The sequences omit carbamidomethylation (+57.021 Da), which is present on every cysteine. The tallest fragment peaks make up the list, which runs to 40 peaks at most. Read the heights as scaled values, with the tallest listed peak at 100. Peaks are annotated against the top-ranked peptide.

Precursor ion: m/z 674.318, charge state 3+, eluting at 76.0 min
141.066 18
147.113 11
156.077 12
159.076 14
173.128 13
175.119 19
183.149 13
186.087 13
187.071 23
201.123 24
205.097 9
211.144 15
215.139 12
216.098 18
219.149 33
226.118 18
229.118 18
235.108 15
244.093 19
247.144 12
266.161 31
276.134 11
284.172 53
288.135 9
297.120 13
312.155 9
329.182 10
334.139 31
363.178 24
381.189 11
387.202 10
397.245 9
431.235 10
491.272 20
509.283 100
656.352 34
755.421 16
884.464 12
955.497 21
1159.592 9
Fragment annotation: 147.113 [y1] | 159.076 [a2] | 186.087 [NA internal] | 187.071 [b2] | 201.123 [VE-CO internal] | 205.097 [GF internal] | 216.098 [EN-CO internal] | 219.149 [FV-CO internal] | 226.118 [PQ internal] | 229.118 [VE internal] | 244.093 [EN internal] | 247.144 [FV internal] | 266.161 [y2-H2O] | 276.134 [GFA internal] | 284.172 [y2] | 334.139 [b3] | 363.178 [PQH internal] | 491.272 [y4-H2O] | 509.283 [y4] | 656.352 [y5] | 755.421 [y6] | 884.464 [y7] | 955.497 [y8] | 1159.592 [y10]
Peptide candidates: {"ADFVENADGFAEVFPQHK": 0.99}
Elemental formula: C92H129N23O29 | Calculated mass: 2019.9327 Da | Share of listed intensity explained: 74% | Backbone bonds with an ion: 10 of 17 | Specificity: one end was not made by the enzyme | Order not fixed by the main ion series: A1-D2, V4-D8, G9-F10, P15-Q16

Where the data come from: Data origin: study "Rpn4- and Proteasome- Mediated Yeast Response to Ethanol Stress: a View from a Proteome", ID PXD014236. Source organism: Saccharomyces cerevisiae. Conditions of this sample: medium: YPD. Proteolysis was carried out with trypsin. Spectrometer: Q Exactive HF.